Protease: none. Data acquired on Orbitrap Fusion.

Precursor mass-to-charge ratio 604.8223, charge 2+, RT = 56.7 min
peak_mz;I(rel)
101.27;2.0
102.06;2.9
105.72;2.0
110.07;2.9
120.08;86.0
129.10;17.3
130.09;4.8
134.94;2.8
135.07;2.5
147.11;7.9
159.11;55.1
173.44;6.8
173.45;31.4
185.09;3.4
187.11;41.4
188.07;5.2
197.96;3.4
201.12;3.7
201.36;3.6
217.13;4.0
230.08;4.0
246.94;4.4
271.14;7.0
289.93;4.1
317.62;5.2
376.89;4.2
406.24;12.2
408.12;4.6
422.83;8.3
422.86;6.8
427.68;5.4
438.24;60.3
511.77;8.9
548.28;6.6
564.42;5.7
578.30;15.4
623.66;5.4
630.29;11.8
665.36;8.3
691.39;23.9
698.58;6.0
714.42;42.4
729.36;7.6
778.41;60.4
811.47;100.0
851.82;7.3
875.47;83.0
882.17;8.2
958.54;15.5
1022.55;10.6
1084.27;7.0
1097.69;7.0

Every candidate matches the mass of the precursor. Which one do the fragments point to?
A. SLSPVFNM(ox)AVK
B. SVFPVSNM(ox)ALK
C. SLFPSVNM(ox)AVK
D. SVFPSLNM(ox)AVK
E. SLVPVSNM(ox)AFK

D
The number of matched b and y ions is 3 for A, 7 for B, 3 for C, 9 for D and 2 for E.

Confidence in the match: confident
Ion assignments: 147.11 -> y1 +K; 578.30 -> y5; 691.39 -> y6 +L; 778.41 -> y7 +S; 875.47 -> y8 +P; 438.24 -> y8^2+; 1022.55 -> y9 +F; 511.77 -> y9^2+; 187.11 -> b2 +SV; 129.10 -> y1-18; 130.09 -> y1-17; 714.42 -> y7-64; 811.47 -> y8-64; 406.24 -> y8-64^2+; 958.54 -> y9-64; 159.11 -> a2; 185.09 -> internal PS; 201.12 -> internal SL; 630.29 -> internal PSLNM(ox)A; 120.08 -> imm F